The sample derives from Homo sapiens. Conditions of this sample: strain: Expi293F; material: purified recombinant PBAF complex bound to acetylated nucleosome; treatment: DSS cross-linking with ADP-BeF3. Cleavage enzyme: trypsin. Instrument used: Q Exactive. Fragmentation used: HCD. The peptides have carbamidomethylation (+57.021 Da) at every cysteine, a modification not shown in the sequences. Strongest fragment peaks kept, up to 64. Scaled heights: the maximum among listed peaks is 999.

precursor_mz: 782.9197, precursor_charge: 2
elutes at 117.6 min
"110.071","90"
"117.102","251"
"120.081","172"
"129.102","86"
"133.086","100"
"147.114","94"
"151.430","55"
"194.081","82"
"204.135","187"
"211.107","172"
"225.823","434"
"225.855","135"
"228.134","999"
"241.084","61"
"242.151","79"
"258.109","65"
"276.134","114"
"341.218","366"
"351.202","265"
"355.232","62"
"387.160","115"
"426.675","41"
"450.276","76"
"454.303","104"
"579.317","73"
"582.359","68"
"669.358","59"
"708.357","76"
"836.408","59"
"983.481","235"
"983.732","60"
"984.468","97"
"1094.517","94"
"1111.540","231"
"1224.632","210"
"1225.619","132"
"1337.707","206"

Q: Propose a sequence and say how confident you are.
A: VQLLQFQEEVFGK
Reliability: 0.99

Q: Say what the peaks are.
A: y1+ = 147.114, y2+ = 204.135, y3+ = 351.202, y4+ = 450.276, y5+ = 579.317, y6+ = 708.357, y7+ = 836.408, y8+ = 983.481, y9+ = 1111.540, y10+ = 1224.632, y11+ = 1337.707, y11++ = 669.358, b2+ = 228.134, b3+ = 341.218, b4+ = 454.303, b5+ = 582.359, y1-H2O+ = 129.102, y9-NH3+ = 1094.517, b2-NH3+ = 211.107, internal-QL = 242.151, internal-QE = 258.109, internal-QF = 276.134, internal-QLL = 355.232, Imm-F = 120.081